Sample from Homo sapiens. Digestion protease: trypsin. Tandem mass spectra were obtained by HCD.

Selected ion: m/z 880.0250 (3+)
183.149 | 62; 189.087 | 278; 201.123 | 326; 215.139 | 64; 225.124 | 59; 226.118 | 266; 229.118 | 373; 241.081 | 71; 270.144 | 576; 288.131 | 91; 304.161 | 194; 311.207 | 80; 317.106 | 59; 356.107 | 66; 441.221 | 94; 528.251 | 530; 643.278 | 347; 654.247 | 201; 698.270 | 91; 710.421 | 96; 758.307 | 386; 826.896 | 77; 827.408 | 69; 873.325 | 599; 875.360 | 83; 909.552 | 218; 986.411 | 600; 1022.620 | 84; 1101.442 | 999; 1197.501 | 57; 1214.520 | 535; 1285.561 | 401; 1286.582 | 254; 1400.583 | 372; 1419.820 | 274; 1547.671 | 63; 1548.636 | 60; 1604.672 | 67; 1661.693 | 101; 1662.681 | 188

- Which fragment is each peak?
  {"y9": 1101.442, "y8": 986.411, "y7": 873.325, "b3-H2O": 270.144, "y10": 1214.520, "y4": 528.251, "y11": 1285.561, "y6": 758.307, "int. VE": 229.118, "y12": 1400.583, "y5": 643.278, "int. TV": 201.123, "b2": 189.087, "y2": 304.161, "y15": 1661.693, "y3": 441.221, "y14": 1604.672, "y13": 1547.671, "int. NDS": 317.106, "y10-NH3": 1197.501}

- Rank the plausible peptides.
  STVEEDNDSGGFDALDLDDDSHER (confidence 99%)

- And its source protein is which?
  Caspase recruitment domain-containing protein 11 (CARD11, Q9BXL7), residues 585 to 608.

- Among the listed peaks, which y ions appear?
  y2, y3, y4, y5, y6, y7, y8, y9, y10, y11, y12, y13, y14 and y15.

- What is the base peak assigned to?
  m/z 1101.442 is due to y9, that is, the last 9 residues (DLDDDSHER), charge 1+.